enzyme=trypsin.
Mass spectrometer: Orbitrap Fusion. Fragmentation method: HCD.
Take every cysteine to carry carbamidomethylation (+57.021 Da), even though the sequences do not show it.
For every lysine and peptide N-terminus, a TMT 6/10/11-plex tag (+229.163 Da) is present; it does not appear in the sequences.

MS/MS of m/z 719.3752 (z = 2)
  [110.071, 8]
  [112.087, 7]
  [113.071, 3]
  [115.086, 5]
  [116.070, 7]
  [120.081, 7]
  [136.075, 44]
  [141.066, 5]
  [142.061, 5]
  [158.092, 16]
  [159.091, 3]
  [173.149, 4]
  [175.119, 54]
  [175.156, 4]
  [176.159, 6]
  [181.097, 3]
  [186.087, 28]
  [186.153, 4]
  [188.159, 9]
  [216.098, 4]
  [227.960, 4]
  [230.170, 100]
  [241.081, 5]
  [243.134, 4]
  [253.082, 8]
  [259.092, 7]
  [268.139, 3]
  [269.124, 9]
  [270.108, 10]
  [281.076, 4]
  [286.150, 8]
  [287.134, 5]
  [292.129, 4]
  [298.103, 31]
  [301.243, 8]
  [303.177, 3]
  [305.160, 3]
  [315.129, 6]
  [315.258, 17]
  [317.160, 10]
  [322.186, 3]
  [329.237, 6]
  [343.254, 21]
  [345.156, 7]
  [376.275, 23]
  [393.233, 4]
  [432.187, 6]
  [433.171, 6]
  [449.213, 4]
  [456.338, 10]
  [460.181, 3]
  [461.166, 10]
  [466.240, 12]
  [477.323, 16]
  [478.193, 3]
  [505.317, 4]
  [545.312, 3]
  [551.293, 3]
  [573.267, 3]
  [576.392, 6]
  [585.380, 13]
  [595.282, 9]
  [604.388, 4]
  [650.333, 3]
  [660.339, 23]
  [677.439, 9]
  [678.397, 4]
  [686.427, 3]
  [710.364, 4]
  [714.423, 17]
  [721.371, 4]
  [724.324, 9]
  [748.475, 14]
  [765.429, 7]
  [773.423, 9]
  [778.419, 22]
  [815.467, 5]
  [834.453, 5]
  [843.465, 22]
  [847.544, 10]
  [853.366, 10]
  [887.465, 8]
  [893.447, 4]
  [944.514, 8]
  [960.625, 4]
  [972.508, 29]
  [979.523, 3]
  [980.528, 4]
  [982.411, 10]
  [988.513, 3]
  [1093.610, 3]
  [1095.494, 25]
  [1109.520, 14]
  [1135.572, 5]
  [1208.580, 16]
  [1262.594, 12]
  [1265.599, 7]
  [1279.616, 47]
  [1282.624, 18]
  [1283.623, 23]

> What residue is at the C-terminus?
Arginine (R).

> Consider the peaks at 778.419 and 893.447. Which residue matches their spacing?
A difference of 115.028 is observed; it matches aspartate (D), residue mass 115.027.

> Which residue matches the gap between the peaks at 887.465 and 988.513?
A residue mass of 101.048, that of threonine (T), matches the observed gap of 101.048.

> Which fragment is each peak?
mz,ion
175.119,y1
322.186,y2
551.293,y4
778.419,y6
893.447,y7
1109.520,y9
329.237,b1
545.312,b3
660.339,b4
773.423,b5
887.465,b6
988.513,b7
158.092,y1-NH3
305.160,y2-NH3
301.243,a1
112.087,immonium R-NH3
120.081,immonium F
230.170,cleaved tag

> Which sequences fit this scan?
VSEDLNTQFR [0.90]

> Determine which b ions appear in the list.
b1, b3, b4, b5, b6 and b7.

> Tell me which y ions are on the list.
y1, y2, y4, y6, y7 and y9.

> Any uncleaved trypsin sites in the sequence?
None present.

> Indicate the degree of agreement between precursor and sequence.
The calculated m/z comes out at 719.3804, for an error of -7.2 ppm.